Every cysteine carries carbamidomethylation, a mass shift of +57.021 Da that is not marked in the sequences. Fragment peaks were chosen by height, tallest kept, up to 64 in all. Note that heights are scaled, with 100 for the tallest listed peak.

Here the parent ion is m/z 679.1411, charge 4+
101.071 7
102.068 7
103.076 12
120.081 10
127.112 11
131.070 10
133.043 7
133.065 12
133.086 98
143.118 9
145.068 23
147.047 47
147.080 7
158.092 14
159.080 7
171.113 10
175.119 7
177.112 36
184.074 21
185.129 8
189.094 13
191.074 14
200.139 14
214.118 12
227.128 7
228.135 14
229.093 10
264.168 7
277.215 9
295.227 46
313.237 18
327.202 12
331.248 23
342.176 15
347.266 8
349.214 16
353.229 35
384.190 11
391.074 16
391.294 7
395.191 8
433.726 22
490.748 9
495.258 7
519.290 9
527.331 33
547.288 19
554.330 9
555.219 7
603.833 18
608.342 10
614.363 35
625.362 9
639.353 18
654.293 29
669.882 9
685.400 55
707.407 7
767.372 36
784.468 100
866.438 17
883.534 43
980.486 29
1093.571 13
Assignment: CPPAEVLVNIIAVLNNLVVASPIAAR - 90%
Mods: only the fixed ones
Formula: C122H209N33O34S
Monoisotopic mass: 2712.5360 Da
Intensity explained: 38%
Backbone bonds with an ion: 12 of 25
Measured neutral mass: 2712.535 Da
Residues the ladder does not order: C1-E5, I11-L17, P22-A25
Assignments:
133.043 a1
158.092 y1-NH3
175.119 y1
264.168 y5^2
327.202 int(LVN)
342.176 int(LNN)
395.191 int(PPAE)
527.331 y5
555.219 b5
614.363 y6
654.293 b6
685.400 y7
767.372 b7
784.468 y8
866.438 b8
883.534 y9
980.486 b9
1093.571 b10

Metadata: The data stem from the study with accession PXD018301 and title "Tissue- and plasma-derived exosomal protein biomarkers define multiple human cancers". Species in the dataset: Homo sapiens and Mus musculus. The study profiles the proteome of exosomes and exomeres from cancer cell lines, tissue explants, plasma and other bodily fluids to find pan-exosome markers and cancer-specific exosomal protein biomarkers. enzyme=trypsin. Tandem mass spectra were obtained by HCD.